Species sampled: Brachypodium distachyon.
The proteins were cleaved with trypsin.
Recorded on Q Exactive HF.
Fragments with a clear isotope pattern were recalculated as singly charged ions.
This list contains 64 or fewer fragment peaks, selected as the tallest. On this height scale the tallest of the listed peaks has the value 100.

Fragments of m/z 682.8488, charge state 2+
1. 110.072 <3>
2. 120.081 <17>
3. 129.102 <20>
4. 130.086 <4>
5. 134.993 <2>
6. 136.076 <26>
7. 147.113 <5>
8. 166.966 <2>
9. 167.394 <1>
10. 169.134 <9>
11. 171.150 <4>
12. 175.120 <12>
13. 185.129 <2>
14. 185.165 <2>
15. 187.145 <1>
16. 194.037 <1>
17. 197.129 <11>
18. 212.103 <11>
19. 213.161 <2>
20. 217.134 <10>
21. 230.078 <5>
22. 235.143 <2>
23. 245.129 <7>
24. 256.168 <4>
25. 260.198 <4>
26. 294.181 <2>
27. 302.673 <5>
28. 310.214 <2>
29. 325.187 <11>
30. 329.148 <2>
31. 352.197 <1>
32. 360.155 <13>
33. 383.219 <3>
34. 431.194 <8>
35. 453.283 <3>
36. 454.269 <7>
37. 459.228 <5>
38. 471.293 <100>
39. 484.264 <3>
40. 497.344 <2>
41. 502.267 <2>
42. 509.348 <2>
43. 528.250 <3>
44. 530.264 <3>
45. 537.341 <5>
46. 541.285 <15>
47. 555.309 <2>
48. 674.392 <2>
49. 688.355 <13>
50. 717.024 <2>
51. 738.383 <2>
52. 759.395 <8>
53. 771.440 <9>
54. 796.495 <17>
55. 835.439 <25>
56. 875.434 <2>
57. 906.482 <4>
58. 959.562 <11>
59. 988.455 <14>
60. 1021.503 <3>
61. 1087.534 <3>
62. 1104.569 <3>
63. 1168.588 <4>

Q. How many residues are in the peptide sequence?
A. Its length is 12 residues.

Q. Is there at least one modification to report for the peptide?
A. Modified: yes (oxidation on M10).

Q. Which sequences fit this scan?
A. VPFDAPPLSM[Oxidation]FK
Confidence: 0.99

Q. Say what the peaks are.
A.
y1 147.113
y2 294.181
y4 528.250
y6 738.383
y7 835.439
y8 906.482
y9 1021.503
y10 1168.588
b2 197.129
b4 459.228
b5 530.264
y1-H2O 129.102
y1-NH3 130.086
y6-CH4SO 674.392
y7-CH4SO 771.440
y10-CH4SO 1104.569
a2 169.134
a5 502.267
immonium F 120.081